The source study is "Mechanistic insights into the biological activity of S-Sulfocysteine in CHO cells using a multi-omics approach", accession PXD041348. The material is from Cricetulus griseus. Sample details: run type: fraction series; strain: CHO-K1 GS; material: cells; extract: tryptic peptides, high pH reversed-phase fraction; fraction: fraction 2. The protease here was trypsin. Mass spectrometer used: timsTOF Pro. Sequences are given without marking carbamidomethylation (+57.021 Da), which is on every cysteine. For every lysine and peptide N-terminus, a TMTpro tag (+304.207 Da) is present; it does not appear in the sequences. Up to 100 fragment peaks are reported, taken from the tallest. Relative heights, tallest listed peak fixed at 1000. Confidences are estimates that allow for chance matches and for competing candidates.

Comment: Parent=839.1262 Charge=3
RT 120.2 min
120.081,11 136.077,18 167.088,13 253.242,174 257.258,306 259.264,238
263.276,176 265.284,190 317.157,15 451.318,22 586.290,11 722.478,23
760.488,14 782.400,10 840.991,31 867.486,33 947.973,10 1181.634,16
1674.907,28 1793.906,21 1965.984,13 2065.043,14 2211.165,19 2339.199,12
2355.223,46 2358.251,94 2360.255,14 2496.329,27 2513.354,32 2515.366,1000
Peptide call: TNFDAERDALNIETAVK
Est. probability: 85%
Lower-ranked matches: none
Modifications: only the fixed ones
Formula: C97[13C]14H181N25[15N]4O36
Theoretical neutral mass: 2514.3575 Da
Error: -0.3 ppm
Bond coverage: 5 of 16
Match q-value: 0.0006
Specificity: one end was not made by the enzyme
Peaks accounted for:
F immonium 120.081
y1 451.318
y4 722.478
b4 782.400
y13++ 867.486
b14++ 947.973
b13 1793.906
b15 1965.984
b16 2065.043
p 2515.366